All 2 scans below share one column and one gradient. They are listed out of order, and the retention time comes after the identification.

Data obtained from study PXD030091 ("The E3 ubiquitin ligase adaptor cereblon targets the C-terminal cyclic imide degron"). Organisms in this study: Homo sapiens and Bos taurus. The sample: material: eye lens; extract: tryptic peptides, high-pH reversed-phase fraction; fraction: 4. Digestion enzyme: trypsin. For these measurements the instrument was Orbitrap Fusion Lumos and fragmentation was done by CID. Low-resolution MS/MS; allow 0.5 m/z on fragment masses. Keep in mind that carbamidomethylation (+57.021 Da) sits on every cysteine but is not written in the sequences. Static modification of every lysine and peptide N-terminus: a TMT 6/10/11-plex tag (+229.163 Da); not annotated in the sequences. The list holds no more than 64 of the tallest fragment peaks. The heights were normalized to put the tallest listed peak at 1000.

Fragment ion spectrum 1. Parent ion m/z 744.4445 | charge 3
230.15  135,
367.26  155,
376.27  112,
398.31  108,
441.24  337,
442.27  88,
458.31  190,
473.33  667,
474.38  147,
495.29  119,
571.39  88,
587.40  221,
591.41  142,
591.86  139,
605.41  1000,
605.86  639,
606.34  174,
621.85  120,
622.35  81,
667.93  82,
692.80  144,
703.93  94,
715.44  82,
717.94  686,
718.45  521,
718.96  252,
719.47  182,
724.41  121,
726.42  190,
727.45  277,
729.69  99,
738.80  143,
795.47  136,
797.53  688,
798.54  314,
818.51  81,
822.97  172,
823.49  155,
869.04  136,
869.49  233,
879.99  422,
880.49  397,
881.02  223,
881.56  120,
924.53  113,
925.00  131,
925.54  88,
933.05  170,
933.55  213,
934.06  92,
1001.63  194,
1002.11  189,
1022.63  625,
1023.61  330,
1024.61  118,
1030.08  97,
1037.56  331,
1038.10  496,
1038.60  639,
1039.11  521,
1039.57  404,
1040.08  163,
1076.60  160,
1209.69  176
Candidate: HQTQAGKPQPLNPK, 99%
Fragment ions: y1 (376.27), y2 (473.33), y3 (587.40), y5 (797.53), y7 (1022.63), y11^2 (818.51), y12^2 (869.49), y13^2 (933.55), b1 (367.26), b2 (495.29), b4 (724.41), b5 (795.47), b7 (1209.69), b7^2 (605.41), b9^2 (717.94), b11^2 (822.97), b12^2 (879.99), precursor-H2O^3 (738.80), y2 M+1 (474.38), y5 M+1 (798.54), y7 M+1 (1023.61)
Recorded at 39.6 min

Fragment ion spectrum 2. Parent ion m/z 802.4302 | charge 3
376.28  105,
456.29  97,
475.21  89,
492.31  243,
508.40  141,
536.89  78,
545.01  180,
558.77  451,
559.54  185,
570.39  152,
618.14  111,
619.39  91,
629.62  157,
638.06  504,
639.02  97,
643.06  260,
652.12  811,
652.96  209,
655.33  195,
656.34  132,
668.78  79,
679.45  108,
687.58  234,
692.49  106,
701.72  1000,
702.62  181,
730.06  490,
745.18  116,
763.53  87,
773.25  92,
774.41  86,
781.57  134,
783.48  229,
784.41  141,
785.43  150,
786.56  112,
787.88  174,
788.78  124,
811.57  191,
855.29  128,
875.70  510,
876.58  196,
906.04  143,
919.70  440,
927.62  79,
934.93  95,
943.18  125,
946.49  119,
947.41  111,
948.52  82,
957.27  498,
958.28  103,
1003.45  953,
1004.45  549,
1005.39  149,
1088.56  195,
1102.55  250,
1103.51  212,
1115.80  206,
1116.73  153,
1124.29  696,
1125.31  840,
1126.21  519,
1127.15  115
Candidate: VKVSSGTWVGYQYPGYR, 90%
Fragment ions: y4 (492.31), y5 (655.33), y6 (783.48), y7 (946.49), y8 (1003.45), y9 (1102.55), b9^2 (701.72), y4-NH3 (475.21), y6 M+1 (784.41), y8 M+1 (1004.45), y9 M+1 (1103.51)
Recorded at 64.8 min